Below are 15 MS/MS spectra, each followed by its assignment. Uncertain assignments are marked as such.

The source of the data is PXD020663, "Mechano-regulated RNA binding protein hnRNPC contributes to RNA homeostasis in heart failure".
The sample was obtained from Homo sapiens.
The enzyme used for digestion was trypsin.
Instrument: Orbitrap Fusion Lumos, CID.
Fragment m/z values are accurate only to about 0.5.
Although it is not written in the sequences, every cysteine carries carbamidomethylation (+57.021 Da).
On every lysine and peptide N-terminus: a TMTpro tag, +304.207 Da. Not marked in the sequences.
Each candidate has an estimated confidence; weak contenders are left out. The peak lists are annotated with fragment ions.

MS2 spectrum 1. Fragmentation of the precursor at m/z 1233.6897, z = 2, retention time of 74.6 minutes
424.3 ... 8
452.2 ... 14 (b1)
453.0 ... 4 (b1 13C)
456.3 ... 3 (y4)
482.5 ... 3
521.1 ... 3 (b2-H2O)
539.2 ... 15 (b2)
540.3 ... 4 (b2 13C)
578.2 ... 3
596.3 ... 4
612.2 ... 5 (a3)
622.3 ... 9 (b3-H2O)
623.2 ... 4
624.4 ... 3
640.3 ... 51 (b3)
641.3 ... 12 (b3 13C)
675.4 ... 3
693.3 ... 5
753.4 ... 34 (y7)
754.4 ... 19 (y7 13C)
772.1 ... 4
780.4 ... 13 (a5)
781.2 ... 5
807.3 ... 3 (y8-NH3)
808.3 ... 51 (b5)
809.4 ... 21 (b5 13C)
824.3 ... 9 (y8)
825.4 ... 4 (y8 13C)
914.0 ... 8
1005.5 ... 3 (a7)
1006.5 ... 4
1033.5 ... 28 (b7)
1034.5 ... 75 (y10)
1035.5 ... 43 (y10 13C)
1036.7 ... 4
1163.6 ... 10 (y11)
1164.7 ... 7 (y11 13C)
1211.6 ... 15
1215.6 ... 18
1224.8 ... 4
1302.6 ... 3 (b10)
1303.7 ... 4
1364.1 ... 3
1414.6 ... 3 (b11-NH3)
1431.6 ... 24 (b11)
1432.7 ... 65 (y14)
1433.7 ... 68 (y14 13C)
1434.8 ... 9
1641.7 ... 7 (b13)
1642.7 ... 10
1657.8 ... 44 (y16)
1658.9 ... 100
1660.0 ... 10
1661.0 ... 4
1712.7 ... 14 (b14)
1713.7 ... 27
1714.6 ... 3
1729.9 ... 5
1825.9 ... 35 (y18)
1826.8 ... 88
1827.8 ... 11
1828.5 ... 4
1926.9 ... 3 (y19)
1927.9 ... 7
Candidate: FSTPAPQPTAEPLAPTVLAPR isolated at M+1
Match confidence: 0.99

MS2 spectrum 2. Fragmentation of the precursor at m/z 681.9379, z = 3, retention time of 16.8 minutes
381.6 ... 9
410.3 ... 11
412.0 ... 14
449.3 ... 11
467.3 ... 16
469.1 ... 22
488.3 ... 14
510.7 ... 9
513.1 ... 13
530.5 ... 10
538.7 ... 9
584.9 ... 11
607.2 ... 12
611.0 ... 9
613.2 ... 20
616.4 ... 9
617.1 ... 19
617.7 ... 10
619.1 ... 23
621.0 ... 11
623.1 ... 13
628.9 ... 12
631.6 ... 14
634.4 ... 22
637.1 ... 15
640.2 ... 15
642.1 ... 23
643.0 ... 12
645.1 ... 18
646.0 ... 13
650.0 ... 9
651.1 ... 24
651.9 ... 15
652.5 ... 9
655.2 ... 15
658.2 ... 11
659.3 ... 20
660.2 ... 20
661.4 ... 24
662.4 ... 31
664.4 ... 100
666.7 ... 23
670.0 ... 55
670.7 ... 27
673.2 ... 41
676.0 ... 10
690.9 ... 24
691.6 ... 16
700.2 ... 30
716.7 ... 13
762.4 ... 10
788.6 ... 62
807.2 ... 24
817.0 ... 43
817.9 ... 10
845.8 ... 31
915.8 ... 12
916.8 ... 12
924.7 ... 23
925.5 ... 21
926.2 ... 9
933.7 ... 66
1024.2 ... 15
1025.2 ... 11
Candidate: unidentified

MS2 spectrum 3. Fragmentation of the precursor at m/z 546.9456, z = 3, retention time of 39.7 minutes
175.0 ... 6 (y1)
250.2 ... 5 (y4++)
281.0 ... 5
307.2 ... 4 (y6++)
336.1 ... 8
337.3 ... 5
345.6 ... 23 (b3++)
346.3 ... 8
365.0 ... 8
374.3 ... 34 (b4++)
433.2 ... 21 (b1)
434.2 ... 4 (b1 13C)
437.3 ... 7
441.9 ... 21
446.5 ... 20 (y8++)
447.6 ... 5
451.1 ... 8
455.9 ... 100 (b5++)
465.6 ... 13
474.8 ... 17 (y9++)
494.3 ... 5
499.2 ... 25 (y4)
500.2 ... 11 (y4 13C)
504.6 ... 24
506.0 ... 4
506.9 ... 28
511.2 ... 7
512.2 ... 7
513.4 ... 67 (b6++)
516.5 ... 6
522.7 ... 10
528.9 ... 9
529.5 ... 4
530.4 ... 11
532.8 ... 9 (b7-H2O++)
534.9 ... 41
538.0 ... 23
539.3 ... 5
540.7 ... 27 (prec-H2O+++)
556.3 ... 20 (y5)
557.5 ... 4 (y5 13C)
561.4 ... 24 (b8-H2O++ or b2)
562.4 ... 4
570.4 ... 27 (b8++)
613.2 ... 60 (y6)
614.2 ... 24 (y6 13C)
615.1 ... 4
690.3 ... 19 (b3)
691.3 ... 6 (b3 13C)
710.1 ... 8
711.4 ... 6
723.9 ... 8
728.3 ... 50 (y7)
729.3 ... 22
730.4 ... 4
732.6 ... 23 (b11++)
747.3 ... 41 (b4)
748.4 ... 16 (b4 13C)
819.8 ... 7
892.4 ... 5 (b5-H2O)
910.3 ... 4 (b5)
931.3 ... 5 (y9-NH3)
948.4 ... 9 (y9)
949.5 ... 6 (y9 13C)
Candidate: QQEGYDGGPNLR isolated at M+1
Match confidence: 0.99

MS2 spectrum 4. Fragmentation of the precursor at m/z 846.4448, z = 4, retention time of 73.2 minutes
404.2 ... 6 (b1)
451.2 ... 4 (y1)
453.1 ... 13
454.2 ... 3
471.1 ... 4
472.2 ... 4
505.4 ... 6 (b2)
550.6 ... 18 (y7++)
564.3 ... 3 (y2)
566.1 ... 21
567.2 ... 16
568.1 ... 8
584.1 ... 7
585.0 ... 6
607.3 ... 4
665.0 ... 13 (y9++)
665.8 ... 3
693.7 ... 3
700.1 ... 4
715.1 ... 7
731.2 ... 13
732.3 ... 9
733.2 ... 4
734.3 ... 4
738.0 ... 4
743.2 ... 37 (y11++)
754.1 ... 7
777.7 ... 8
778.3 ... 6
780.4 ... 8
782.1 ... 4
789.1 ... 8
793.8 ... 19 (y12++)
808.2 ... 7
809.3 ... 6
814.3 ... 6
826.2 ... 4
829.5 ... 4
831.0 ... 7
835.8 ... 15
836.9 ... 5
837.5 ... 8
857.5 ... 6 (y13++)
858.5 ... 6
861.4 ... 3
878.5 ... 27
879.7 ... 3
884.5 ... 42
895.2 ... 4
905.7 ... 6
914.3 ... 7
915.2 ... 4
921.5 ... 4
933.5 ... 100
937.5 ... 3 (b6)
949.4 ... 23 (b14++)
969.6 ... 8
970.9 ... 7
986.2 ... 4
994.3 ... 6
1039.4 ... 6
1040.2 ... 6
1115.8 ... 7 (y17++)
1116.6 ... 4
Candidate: VTPN[Deamidated]GYTLDQCIQTGVDNPGHPFIK isolated at M+2
Match confidence: 0.85
Alternative assignments: anything else (prob. 0.15)

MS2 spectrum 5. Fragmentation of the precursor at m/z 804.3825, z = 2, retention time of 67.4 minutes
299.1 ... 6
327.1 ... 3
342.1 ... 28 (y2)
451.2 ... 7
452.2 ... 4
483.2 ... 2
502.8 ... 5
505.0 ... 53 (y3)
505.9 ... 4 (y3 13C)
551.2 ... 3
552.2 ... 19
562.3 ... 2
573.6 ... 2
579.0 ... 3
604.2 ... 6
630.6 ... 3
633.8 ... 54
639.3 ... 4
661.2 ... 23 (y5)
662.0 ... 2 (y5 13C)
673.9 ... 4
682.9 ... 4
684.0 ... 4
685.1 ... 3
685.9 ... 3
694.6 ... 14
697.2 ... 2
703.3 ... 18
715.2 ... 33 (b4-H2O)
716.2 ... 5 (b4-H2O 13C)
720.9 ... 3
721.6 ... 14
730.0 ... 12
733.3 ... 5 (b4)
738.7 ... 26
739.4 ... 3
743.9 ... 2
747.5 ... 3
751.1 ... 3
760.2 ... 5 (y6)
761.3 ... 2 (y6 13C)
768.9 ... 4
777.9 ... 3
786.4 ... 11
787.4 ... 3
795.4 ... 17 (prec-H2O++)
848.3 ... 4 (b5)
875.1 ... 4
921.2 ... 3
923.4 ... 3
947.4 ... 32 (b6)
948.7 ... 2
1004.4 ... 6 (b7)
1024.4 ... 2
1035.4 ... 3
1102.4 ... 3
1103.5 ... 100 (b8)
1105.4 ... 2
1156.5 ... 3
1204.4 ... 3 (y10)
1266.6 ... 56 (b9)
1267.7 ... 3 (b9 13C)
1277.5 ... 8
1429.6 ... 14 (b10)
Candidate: VEAEDVGVYYC
Match confidence: 0.98

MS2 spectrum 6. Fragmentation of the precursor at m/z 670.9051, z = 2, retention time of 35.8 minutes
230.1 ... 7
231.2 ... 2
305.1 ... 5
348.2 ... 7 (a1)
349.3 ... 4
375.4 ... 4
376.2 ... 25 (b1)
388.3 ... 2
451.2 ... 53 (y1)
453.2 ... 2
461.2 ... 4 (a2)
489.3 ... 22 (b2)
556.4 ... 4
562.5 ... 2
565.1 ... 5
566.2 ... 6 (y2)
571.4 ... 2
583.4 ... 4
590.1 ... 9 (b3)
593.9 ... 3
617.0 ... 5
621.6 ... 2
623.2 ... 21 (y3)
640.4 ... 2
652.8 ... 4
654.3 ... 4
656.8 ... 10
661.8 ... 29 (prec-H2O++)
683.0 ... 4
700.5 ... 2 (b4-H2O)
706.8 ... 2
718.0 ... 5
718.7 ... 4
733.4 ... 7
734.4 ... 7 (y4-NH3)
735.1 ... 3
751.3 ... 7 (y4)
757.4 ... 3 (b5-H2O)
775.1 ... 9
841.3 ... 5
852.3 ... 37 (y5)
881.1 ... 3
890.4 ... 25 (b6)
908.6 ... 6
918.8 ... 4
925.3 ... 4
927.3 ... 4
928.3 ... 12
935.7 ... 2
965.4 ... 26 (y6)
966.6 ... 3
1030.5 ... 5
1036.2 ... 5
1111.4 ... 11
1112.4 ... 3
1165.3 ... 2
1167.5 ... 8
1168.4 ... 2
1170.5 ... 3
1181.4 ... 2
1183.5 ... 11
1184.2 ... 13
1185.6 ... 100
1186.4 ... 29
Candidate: AITQGN[Deamidated]K
Match confidence: 0.99

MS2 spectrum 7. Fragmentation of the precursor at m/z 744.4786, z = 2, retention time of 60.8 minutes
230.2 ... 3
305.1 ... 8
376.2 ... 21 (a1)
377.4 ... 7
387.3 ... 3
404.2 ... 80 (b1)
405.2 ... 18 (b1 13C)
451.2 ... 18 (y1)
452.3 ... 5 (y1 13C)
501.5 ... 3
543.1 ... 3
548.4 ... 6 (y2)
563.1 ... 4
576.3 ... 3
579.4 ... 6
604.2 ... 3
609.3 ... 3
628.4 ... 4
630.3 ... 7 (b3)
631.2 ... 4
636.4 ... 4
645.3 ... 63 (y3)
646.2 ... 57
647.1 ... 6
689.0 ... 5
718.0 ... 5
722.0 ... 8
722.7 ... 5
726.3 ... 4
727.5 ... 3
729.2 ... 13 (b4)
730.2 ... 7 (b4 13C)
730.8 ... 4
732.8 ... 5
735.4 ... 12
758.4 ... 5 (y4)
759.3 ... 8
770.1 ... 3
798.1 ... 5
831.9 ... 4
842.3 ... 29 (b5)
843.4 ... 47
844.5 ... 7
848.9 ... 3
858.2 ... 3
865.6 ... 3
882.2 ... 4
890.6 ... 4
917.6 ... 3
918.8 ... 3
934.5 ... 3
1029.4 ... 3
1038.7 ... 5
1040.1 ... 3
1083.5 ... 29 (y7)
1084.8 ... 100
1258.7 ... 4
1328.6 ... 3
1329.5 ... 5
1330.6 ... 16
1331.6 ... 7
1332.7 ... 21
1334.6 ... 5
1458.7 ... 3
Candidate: VPEVLPPK isolated at M+1
Match confidence: 0.99

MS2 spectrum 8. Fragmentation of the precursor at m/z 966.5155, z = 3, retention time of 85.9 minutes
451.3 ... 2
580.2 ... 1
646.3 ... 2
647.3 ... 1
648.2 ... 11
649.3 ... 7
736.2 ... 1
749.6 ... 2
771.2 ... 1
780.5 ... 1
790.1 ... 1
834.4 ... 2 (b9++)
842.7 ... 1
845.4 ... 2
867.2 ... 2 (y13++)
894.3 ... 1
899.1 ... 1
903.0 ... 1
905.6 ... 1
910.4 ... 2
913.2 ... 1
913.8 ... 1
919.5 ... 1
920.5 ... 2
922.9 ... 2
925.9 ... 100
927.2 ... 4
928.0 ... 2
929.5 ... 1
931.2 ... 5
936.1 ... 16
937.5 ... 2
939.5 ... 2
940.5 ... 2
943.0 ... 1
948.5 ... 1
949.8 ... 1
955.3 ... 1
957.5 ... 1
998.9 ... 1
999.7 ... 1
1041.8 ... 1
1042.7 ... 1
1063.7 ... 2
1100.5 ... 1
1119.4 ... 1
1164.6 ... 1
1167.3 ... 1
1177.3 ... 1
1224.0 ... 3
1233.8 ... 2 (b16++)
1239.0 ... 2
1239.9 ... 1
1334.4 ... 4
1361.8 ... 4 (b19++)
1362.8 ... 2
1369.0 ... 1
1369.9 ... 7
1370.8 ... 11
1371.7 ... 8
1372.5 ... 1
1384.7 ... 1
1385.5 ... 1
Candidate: DSTQWLEAKEEAEQVLGQAR isolated at M+1
Match confidence: 0.90

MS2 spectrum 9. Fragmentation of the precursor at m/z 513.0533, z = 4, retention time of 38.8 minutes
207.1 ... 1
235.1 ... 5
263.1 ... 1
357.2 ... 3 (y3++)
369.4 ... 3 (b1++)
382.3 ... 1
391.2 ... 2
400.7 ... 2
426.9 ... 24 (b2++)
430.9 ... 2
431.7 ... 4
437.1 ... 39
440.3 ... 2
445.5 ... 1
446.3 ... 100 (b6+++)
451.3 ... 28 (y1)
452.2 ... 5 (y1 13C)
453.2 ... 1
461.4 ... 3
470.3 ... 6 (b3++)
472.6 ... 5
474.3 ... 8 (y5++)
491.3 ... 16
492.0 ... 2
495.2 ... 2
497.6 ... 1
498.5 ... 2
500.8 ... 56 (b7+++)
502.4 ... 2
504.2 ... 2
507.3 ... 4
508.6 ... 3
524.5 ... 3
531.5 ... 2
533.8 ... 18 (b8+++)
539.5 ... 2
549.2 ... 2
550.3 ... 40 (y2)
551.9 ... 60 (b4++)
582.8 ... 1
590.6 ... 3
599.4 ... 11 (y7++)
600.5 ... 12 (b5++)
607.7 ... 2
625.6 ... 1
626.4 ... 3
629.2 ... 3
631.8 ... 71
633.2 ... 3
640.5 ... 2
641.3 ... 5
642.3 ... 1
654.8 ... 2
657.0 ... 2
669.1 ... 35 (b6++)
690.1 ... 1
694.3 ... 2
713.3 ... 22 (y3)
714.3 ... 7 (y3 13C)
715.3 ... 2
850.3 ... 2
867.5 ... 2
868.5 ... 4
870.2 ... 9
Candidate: KN[Deamidated]SYPHYVK
Match confidence: 0.99

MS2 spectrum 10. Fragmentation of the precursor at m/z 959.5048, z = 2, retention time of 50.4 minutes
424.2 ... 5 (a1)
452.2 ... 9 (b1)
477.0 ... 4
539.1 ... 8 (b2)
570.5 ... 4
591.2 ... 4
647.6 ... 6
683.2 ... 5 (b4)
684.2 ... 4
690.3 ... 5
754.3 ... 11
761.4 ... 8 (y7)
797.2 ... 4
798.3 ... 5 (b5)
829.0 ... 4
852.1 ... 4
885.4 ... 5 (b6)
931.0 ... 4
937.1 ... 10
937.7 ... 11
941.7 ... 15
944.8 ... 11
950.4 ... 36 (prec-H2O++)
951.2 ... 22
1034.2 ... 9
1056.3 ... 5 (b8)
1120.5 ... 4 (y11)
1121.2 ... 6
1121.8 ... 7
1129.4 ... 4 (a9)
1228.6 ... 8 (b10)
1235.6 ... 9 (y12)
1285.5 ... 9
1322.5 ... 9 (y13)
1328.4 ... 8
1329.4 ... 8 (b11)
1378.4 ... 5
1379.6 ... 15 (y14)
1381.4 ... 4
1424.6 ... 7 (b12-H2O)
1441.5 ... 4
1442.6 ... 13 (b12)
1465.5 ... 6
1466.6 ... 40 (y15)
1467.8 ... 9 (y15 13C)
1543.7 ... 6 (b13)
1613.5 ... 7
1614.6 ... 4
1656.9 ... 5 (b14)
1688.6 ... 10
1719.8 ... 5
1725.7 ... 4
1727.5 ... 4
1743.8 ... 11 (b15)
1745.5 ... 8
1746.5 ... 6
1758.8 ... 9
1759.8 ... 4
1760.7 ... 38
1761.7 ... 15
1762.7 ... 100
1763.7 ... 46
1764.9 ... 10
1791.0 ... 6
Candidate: FSGSN[Deamidated]SGNTATLTISR
Match confidence: 0.45
Alternative assignments: FSGSNSGN[Deamidated]TATLTISR (prob. 0.35); anything else (prob. 0.20)

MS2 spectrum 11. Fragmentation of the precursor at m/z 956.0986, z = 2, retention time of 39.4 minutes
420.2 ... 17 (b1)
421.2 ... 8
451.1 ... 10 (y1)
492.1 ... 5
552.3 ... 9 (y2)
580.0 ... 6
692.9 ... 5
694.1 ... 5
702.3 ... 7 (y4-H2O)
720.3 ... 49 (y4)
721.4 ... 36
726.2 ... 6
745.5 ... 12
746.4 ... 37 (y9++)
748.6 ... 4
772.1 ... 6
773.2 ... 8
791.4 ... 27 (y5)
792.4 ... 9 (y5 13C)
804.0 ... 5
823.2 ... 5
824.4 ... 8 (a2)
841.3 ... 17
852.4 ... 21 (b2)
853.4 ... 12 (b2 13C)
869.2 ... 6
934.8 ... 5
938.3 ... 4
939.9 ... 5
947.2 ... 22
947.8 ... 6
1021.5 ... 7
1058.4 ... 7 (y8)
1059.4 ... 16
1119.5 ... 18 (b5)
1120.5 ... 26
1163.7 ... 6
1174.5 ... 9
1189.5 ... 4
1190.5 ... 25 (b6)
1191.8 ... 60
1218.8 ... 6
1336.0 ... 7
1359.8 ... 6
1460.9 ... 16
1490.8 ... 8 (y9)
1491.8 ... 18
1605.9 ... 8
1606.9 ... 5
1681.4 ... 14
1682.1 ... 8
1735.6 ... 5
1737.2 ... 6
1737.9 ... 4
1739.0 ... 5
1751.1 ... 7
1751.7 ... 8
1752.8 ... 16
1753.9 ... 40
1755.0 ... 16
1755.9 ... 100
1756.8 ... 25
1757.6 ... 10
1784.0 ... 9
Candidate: DKPAVAPATK isolated at M+1
Match confidence: 0.98

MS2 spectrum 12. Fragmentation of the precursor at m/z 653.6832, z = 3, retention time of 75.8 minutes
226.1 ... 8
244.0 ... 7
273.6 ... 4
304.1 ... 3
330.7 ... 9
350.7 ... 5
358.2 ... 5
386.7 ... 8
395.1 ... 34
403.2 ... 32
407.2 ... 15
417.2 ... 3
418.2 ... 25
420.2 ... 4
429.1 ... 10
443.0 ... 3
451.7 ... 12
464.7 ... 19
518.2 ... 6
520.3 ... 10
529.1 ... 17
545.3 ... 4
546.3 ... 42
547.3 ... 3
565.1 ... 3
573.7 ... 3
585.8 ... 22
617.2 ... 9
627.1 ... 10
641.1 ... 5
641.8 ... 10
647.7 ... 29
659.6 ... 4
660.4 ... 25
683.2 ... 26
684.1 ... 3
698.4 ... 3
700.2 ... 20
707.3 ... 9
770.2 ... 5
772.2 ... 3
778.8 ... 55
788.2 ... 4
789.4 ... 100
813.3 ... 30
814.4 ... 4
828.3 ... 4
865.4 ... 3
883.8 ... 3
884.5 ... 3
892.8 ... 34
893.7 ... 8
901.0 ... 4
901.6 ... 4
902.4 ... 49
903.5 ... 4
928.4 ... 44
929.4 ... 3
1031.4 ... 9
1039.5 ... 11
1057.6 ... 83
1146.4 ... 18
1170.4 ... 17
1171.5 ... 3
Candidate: unknown

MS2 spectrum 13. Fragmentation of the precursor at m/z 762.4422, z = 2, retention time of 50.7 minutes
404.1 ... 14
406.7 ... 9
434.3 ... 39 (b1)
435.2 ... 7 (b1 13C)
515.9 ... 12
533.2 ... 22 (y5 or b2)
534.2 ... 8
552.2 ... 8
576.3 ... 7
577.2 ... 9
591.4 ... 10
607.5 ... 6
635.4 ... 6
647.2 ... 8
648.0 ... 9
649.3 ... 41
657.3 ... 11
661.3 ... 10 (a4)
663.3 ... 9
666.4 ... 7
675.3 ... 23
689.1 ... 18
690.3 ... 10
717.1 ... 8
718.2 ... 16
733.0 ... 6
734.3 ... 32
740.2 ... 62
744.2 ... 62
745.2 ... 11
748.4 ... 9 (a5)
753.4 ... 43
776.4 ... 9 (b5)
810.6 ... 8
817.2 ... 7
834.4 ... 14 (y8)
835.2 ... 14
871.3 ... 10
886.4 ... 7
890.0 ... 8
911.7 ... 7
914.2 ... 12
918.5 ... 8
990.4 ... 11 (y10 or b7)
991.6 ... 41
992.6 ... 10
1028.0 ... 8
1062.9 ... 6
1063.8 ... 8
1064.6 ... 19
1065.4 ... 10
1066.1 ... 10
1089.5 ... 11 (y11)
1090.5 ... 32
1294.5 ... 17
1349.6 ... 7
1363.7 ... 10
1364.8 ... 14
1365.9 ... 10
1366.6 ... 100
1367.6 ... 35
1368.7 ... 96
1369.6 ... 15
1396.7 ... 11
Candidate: EVGVSITGTTVR isolated at M+1
Match confidence: 0.50
Alternative assignments: anything else (prob. 0.50)

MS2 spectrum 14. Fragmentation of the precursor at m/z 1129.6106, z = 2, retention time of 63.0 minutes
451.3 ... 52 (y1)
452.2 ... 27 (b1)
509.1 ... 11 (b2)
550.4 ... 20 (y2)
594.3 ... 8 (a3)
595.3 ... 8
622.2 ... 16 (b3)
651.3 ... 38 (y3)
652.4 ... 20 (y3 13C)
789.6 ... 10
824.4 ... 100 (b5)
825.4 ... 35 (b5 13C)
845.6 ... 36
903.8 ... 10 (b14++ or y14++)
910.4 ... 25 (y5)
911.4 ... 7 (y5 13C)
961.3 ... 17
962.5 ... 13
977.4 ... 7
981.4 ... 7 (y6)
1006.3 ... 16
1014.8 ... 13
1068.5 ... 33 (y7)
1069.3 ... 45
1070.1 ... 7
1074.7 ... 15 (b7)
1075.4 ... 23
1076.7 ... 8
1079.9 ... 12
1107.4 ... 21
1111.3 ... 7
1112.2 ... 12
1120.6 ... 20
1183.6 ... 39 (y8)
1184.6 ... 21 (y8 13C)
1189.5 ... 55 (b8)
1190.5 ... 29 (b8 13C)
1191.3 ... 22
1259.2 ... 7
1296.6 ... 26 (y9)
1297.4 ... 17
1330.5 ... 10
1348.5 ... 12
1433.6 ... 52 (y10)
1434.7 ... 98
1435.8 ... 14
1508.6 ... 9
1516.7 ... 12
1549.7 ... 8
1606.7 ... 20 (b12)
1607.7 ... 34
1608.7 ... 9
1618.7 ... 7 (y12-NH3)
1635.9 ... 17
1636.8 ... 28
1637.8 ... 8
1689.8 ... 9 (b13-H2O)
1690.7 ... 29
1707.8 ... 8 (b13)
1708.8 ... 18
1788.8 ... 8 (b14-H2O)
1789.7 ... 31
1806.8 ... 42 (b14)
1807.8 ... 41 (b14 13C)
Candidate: FGISDHIDSACVTVK isolated at M+1
Match confidence: 0.99

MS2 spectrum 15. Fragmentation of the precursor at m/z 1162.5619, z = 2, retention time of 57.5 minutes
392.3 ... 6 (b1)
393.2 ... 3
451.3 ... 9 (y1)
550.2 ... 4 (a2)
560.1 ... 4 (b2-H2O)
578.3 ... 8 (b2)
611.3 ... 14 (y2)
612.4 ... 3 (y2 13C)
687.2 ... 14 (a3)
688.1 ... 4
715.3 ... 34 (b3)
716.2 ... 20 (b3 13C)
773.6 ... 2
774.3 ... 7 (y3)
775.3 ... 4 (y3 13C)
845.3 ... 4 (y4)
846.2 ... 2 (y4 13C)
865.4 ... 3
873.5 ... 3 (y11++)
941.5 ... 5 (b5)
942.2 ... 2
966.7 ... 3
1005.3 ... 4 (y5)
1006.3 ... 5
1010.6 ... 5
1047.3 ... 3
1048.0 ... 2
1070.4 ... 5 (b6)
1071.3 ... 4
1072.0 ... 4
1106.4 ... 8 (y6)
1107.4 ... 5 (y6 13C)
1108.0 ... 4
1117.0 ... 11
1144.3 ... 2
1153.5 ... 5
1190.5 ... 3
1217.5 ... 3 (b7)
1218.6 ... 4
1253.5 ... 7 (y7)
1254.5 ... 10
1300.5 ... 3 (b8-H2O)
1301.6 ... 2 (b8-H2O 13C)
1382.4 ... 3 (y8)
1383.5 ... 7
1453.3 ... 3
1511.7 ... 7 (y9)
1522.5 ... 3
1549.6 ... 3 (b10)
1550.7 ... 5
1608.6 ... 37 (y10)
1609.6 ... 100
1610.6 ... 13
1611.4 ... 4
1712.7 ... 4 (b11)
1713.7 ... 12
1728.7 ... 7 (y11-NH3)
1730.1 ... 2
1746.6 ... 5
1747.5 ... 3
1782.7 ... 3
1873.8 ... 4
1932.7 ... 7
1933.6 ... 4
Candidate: SWHPEEFTCAYCK isolated at M+1
Match confidence: 0.99